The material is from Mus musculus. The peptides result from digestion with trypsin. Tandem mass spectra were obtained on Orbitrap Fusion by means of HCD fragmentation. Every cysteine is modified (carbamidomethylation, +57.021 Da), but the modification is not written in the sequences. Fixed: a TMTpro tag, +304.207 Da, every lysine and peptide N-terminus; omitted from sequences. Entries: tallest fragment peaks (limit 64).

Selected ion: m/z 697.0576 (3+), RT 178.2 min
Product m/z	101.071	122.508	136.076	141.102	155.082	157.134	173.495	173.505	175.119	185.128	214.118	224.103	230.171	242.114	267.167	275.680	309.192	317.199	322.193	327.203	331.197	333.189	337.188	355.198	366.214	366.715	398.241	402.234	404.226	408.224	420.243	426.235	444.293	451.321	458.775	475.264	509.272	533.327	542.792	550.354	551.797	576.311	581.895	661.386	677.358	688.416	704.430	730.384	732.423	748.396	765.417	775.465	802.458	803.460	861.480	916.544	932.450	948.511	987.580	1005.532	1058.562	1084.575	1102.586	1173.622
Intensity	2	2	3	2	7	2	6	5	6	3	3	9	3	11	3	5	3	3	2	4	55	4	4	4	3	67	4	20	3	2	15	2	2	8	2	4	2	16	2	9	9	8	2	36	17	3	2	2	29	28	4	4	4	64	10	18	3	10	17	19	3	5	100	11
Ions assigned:
- 1102.586: y12
- 803.460: b5
- 661.386: b3
- 732.423: b4
- 748.396: y8
- 1005.532: y11
- 916.544: b6
- 987.580: b7
- 677.358: y7
- 533.327: b2
- 420.243: b1
- 1173.622: y13
- 242.114: int PGS
- 861.480: y9
- 948.511: y10
- 551.797: y12++
- 224.103: int PGS-H2O
- 576.311: y6
- 155.082: int PG
- 175.119: y1
- 1084.575: y12-H2O
- 775.465: a5
- 475.264: y5
- 327.203: int AALA
- 333.189: y3
- 355.198: int PGSL
- 404.226: y4
- 185.128: int AL
- 426.235: int PGSLA
- 704.430: a4
- 101.071: immonium Q
- 730.384: y8-H2O
- 542.792: y12-H2O++
- 157.134: int AL-CO
Peptide call: DLQAALAPGSLATTAAGTR, 99%
Formula: C83[13C]7H154N24[15N]2O30
Calculated monoisotopic mass: 2088.1500 Da
Explained intensity: 67%
Cleavages seen: 17 of 18
Protein: GTP-binding protein RAD (Rrad, O88667)
Organism: Mus musculus
Observed mass: 2088.151 Da